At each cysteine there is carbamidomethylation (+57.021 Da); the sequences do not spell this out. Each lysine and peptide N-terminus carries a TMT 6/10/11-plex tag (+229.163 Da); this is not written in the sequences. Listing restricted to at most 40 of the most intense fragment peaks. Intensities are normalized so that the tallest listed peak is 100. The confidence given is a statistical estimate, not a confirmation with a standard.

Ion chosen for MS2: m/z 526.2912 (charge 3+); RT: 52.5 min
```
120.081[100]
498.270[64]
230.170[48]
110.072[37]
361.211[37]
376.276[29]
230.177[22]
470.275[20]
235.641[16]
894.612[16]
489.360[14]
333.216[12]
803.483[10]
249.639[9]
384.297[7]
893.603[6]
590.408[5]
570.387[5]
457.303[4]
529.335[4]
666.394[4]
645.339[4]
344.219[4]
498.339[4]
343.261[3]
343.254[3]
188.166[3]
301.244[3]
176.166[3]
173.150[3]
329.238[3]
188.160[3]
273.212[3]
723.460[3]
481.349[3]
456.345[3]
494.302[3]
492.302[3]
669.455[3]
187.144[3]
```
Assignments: imm F = 120.081, b2 = 498.270, whole tag = 230.170, imm H = 110.072, b1 = 361.211, y1 = 376.276, a2 = 470.275, y2 = 489.360, a1 = 333.216, y6 = 803.483, b2++ = 249.639, y3 = 590.408, b3 = 645.339
Leading candidate: MHFESGS(-h2o)TLK
P(correct): 45%
Not ruled out: MHFES(-h2o)GSTLK (confidence 45%)
Too few site-determining ions to place the modification firmly.
Source protein: Ubiquitin carboxyl-terminal hydrolase isozyme L3 (UCHL3, P15374); Observed mass: 1575.852 Da

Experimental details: Species: Homo sapiens. The sample: run type: fraction series; material: cells; fraction: 7. Protease used: trypsin. Instrument used: Q Exactive HF. Fragmentation used: HCD.